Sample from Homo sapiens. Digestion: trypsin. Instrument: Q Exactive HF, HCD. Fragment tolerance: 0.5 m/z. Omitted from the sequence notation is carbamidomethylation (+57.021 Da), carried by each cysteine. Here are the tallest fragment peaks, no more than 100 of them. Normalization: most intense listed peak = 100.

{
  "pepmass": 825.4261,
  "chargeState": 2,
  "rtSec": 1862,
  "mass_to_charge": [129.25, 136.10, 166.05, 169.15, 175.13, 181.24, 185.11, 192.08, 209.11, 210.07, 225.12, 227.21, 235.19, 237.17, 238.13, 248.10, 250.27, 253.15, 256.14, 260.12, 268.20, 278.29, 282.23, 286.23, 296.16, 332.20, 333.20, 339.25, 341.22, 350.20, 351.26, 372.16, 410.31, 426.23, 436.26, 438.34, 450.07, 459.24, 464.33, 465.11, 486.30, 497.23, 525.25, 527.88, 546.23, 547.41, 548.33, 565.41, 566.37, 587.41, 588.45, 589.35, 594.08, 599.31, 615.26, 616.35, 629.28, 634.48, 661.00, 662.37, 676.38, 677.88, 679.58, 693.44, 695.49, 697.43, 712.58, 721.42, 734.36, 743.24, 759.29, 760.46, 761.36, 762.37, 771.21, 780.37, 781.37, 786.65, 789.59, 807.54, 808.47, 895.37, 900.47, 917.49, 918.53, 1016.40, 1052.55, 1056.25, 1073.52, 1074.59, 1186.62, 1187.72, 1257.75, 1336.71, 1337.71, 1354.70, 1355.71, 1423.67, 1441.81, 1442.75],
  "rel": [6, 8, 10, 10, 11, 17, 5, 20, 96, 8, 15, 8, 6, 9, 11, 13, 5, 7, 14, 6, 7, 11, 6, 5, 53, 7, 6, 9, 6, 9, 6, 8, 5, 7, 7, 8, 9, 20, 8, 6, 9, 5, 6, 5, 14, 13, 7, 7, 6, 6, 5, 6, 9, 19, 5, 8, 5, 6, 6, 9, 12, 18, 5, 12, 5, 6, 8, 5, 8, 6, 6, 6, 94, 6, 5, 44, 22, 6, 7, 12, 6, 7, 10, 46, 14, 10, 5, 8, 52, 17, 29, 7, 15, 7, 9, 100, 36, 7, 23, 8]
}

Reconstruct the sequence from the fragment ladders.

Precursor m/z = 825.4261, charge = 2+, neutral mass = 1648.838 Da.

We read the y series from the C-terminus, starting from water plus a proton (19.018):
y1 175.13: +156.11 = R
y(n) 459.24: +284.11 = a gap that fits F + H, or H + M(+15.99), or K/Q + R (order open)
y(n) 546.23: +86.99 = S
y(n) 693.44: +147.21 = F
y(n) 780.37: +86.93 = S
y(n) 917.49: +137.12 = H
y(n) 1016.40: +98.91 = V
y(n) 1073.52: +57.12 = G
y(n) 1186.62: +113.10 = L/I
y(n) 1257.75: +71.13 = A
y(n) 1354.70: +96.95 = P
y(n) 1441.81: +87.11 = S
Last y ion to whole peptide (MH+): 208.03 = a gap that fits A + H (order open)

b series from the N-terminal end, starting value H+ (1.007):
b2 209.11: +208.10 = a gap that fits A + H (order open)
b3 296.16: +87.05 = S
b5 464.33: +168.17 = a gap that fits A + P (order open)
b7 634.48: +170.15 = a gap that fits A + V, or G + L/I (order open)

These steps get as far as <208.10>SPALGVHSFS<284.11>R, leaving the gaps open. Any L could be I.

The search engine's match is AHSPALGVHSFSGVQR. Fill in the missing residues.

Gap 208.10 -> AH (208.096)
Gap 284.11 -> GVQ (284.148)
Its calculated mass is 1648.843 Da, and the precursor gives 1648.838.

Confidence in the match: 0.99
Peak annotations: 1354.70 = y13, 209.11 = b2, 296.16 = b3, 1073.52 = y10, 917.49 = y8, 780.37 = y7, 1355.71 = y13 13C, 1186.62 = y11, 1441.81 = y14, 781.37 = y7 13C, 459.24 = y4, 192.08 = b2-NH3, 677.88 = y13++, 1074.59 = y10 13C, 181.24 = a2, 1257.75 = y12, 546.23 = y5, 918.53 = y8 13C, 693.44 = y6, 676.38 = y6-NH3, 175.13 = y1, 1016.40 = y9, 900.47 = y8-NH3, 1337.71 = y13-NH3, 594.08 = y11++, 712.58 = y14-H2O++, 616.35 = b7-H2O, 1442.75 = y14 13C, 464.33 = b5, 1187.72 = y11 13C, 436.26 = a5, 1336.71 = y13-H2O, 1423.67 = y14-H2O, 268.20 = a3, 634.48 = b7, 286.23 = y2-NH3, 721.42 = y14++